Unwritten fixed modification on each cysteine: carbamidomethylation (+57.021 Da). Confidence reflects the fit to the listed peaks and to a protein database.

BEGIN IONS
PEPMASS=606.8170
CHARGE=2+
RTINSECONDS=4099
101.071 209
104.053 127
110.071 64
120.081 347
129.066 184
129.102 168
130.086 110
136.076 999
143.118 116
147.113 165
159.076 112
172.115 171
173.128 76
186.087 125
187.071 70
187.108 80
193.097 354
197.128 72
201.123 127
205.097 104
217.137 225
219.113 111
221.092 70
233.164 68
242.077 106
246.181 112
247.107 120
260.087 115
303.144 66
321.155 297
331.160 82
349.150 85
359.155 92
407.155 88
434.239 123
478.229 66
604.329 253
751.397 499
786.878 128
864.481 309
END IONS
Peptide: GAGYLFGSDVVK, firm
Monoisotopic mass: 1211.6186 Da
Explained intensity: 71%
Explained peaks: a2 (101.071), imm(F) (120.081), b2 (129.066), y1-H2O (129.102), y1-NH3 (130.086), imm(Y) (136.076), y1 (147.113), b3 (186.087), internal-GY-CO (193.097), internal-FG (205.097), internal-GY (221.092), internal-GSD-H2O (242.077), y2 (246.181), internal-GSD (260.087), a4 (321.155), b4 (349.150), internal-GSDV (359.155), internal-FGSD (407.155), y6 (604.329), y7 (751.397), y8 (864.481)

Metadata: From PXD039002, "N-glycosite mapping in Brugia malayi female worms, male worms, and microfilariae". The sample was taken from Brugia malayi. Conditions of this sample: material: microfilariae; time: microfilariae; treatment: PNGase F deglycosylation in 18O water; extract: total tryptic peptides (no enrichment). The digest was prepared with trypsin. Instrument = Q Exactive; fragmentation = HCD.